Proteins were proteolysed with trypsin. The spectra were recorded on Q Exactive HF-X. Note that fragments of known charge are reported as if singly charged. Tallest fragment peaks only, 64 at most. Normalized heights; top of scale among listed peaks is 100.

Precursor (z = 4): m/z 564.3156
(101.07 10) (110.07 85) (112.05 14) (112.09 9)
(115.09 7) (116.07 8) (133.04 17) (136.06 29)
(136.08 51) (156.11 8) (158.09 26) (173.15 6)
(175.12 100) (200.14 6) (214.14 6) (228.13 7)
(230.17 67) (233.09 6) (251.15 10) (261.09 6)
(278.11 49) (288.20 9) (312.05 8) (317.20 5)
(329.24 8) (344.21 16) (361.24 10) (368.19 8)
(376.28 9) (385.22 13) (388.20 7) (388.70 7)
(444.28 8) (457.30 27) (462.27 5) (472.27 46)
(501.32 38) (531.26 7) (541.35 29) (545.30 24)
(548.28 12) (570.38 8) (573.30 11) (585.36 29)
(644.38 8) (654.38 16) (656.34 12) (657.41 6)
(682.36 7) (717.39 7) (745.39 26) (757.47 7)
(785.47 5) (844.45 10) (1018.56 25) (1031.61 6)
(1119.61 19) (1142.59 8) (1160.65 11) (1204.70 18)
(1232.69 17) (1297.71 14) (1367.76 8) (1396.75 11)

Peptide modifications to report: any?
Yes: a TMT 6/10/11-plex tag on the N-terminus, carbamidomethylation on C4 and a TMT 6/10/11-plex tag on K9.

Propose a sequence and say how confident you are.
(tmt)-NQLC(cam)VLHEK(tmt)TPVSDR
P(correct): 99%
Other contenders: n/a

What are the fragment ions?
{"101.07": "imm(Q)", "110.07": "imm(H)", "112.09": "imm(R-NH3)", "133.04": "imm(C(cam))", "158.09": "y1-NH3", "175.12": "y1", "230.17": "whole tag", "344.21": "b1", "444.28": "a2", "472.27": "b2", "573.30": "y5", "585.36": "b3", "656.34": "y6-H2O", "717.39": "a4", "745.39": "b4", "844.45": "b5", "1031.61": "y7", "1160.65": "y8", "1297.71": "y9"}

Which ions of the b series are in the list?
b1, b2, b3, b4 and b5.